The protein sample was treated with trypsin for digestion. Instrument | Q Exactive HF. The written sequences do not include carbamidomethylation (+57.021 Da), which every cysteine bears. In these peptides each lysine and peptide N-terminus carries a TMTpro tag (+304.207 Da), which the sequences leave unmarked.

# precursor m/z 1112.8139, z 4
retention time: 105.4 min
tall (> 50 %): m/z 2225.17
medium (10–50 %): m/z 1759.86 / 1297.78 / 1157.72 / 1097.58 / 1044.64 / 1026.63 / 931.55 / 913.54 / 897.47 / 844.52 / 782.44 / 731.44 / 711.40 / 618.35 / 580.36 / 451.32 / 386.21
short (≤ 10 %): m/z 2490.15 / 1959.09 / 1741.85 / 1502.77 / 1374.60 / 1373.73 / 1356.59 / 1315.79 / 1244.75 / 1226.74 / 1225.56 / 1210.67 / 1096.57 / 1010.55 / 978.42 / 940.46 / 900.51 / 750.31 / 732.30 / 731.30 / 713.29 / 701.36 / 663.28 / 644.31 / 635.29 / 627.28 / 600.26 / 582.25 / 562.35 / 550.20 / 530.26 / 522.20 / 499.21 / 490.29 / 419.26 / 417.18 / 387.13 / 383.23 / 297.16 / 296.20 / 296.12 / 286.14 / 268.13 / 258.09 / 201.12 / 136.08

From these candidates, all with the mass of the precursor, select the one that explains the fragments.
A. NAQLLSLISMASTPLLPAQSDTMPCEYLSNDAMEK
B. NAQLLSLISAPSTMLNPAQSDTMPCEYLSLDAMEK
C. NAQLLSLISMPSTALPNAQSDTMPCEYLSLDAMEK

B, which is NAQLLSLISAPSTMLNPAQSDTMPCEYLSLDAMEK. Matched b and y ions stand at 14 for A, 23 for B and 20 for C.

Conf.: almost certain, 99%
Peaks accounted for: b6-H2O = 913.54, b4 = 731.44, b7-H2O = 1026.63, b5 = 844.52, b8 = 1157.72, b6 = 931.55, b10-H2O = 1297.78, y12 = 1759.86, y5 = 897.47, b7 = 1044.64, y2 = 580.36, b3 = 618.35, y7 = 1097.58, y1 = 451.32, y3 = 711.40, y4 = 782.44, b9 = 1244.75, b9-H2O = 1226.74, y6 = 1010.55, internal PCE = 387.13, b10 = 1315.79, internal PSTMLN = 644.31, y8 = 1210.67, internal PCEY = 550.20, internal PC = 258.09, internal PAQ = 297.16, internal PAQSD = 499.21, internal PST-H2O = 268.13, y9 = 1373.73, internal PCEYL = 663.28, internal PSTML = 530.26, y19 = 2490.15, internal LS = 201.12, internal PSTM = 417.18, internal PAQSDT = 600.26, internal PST = 286.14, b2 = 490.29, y12-H2O = 1741.85, internal PCEYLS = 750.31, b1 = 419.26, y2-H2O = 562.35, immonium Y = 136.08, y10 = 1502.77, b16 = 1959.09